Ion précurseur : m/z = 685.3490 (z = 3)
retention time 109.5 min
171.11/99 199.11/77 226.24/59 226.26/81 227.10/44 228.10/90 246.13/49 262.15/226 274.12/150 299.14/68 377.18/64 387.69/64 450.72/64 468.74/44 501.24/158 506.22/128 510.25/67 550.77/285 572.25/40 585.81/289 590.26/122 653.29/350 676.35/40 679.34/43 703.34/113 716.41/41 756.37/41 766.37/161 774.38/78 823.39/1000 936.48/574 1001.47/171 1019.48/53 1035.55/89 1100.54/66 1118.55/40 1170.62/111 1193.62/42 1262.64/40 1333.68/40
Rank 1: LC(+57.02)SASAIASGTVLGLFEDSR, almost certain, 99%
Theoretical neutral mass: 2053.0150 Da; Matched intensity: 71%; Cleavages seen: 13 of 19; Residues whose order the peaks leave open: L1-C2, S3-A6, G10-T11, S19-R20
Ions assigned: 171.11 (int LG), 246.13 (a2), 262.15 (y2), 274.12 (b2), 377.18 (y3), 468.74 (y8^2), 506.22 (y4), 572.25 (b6-H2O), 590.26 (b6), 653.29 (y5), 679.34 (p-H2O^3), 703.34 (b7), 756.37 (b8-H2O), 766.37 (y6), 774.38 (b8), 823.39 (y7), 936.48 (y8), 1001.47 (b11-H2O), 1019.48 (b11), 1035.55 (y9), 1100.54 (b12-H2O), 1118.55 (b12), 1193.62 (y11), 1262.64 (y12-H2O), 1333.68 (y13-H2O)

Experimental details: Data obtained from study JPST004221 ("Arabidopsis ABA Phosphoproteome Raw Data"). Sample organism: Arabidopsis thaliana. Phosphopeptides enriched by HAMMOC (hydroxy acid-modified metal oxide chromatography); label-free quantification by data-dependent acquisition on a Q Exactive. Sample details: strain: Col-0; genotype: wild type; material: shoot; treatment: abscisic acid (ABA); dose: 50 µM; time: 90 min; extract: phosphopeptide enrichment (HAMMOC). The digestion used trypsin. Fragment spectra were generated by HCD and measured on Q Exactive.